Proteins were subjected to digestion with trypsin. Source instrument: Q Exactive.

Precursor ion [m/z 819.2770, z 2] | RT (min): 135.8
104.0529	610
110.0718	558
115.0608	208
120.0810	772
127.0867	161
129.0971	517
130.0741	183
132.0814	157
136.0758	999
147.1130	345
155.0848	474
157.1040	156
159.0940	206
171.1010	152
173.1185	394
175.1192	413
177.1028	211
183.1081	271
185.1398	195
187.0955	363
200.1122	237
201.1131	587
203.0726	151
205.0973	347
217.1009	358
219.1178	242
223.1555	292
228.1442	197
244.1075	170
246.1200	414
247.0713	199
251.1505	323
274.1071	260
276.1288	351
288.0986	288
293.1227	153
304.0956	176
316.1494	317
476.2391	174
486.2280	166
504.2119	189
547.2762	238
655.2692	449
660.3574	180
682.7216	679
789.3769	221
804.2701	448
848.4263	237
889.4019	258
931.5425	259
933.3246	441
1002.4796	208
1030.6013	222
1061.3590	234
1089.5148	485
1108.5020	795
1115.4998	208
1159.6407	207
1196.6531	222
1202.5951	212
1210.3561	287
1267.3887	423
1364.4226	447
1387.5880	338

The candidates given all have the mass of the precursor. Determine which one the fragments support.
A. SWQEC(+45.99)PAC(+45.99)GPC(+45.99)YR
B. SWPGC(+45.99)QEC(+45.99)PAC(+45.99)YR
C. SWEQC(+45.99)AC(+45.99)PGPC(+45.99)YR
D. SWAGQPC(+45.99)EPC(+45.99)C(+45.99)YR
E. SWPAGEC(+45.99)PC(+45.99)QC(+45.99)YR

SWPGC(+45.99)QEC(+45.99)PAC(+45.99)YR (B).

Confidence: very high
Peaks accounted for: 136.08 = Y immonium; 682.72 = y11²⁺; 655.27 = y5; 804.27 = y6; 1364.42 = y11; 933.32 = y7; 1267.39 = y10; 246.12 = a2; 175.12 = y1; 1210.36 = y9; 1061.36 = y8; 159.09 = W immonium